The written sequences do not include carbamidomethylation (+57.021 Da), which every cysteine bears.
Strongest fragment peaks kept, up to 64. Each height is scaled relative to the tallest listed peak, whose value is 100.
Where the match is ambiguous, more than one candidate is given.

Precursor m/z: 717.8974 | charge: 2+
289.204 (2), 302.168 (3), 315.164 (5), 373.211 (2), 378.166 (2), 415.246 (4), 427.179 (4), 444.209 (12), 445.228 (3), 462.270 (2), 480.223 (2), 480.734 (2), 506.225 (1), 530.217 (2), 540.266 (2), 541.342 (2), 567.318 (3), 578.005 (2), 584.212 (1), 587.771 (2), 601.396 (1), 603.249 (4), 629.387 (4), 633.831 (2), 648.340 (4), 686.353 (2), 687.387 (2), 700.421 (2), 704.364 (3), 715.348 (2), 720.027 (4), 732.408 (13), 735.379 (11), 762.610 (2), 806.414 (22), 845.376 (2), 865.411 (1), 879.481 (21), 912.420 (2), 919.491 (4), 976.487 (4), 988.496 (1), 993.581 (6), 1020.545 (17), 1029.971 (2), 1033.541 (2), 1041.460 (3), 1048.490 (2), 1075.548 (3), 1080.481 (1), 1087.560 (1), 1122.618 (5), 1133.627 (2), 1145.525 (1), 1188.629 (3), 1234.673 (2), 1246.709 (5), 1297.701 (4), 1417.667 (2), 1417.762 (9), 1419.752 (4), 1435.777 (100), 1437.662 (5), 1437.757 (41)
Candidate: TSLLK[+86.0368]ASWSSLR 90%
Modifications: hydroxyisobutyrylation on K5
Calculated monoisotopic mass: 1433.7878 Da
Explained intensity: 19%
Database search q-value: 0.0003
Organism: Mus musculus
Precursor neutral mass: 1433.780 Da
Order not fixed by the main ion series: T1-S2, S9-R12
Annotated peaks:
b3	302.168
y4	462.270
y9++	567.318
b5	629.387
y5	648.340
b6	700.421
y6	735.379
y7	806.414
y8	1020.545
y9	1133.627
y10	1246.709

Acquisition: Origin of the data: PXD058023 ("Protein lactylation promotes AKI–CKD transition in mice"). Taxon: Mus musculus. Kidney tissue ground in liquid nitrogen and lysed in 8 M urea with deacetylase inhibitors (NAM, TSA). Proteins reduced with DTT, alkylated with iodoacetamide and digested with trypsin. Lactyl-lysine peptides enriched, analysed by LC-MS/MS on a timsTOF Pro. Sample conditions: material: kidney. Proteins were digested with trypsin. Acquisition instrument: timsTOF Pro. Charge deconvolution was applied to those fragments whose charge was readable.